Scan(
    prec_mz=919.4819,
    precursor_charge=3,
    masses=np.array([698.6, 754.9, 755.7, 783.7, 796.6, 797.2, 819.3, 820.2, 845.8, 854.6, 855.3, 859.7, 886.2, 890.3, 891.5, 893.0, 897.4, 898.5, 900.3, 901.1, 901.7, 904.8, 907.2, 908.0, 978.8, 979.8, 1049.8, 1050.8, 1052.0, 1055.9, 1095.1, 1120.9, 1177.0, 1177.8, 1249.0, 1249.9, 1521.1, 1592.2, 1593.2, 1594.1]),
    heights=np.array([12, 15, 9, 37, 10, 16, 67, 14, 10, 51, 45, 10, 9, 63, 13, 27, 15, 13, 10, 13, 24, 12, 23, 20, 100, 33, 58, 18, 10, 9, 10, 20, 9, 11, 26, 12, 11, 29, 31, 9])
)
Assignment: SGGGSVINTASFVAFLGAAAPQIAYTASK (prob. 60%)
Peak labels:
mz,ion
978.8,y9+
819.3,b18++
890.3,b20++
1049.8,y10+
854.6,b19++
783.7,b17++
979.8,y9+ 13C
1249.0,y13+ or b14+
1120.9,y11+
1050.8,y10+ 13C
698.6,b15++
904.8,y18-H2O++
1177.8,b13+
1095.1,b24++
845.8,b19-H2O++

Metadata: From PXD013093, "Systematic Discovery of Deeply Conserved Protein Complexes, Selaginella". Species sampled: Selaginella moellendorffii. Co-fractionation mass spectrometry of a native protein extract from the spike moss Selaginella moellendorffii to discover conserved protein complexes. One extract from green tissue was separated by size exclusion chromatography and by a triple-column ion exchange series, and each fraction was analysed by LC-MS/MS. The sample: run type: fraction series; material: green tissue; extract: native protein extract, size exclusion chromatography; fraction: SEC fraction 23. Digestion: trypsin. Note that the instrument was Orbitrap Fusion Lumos. Fragments were measured at unit resolution, so match them within 0.5 m/z.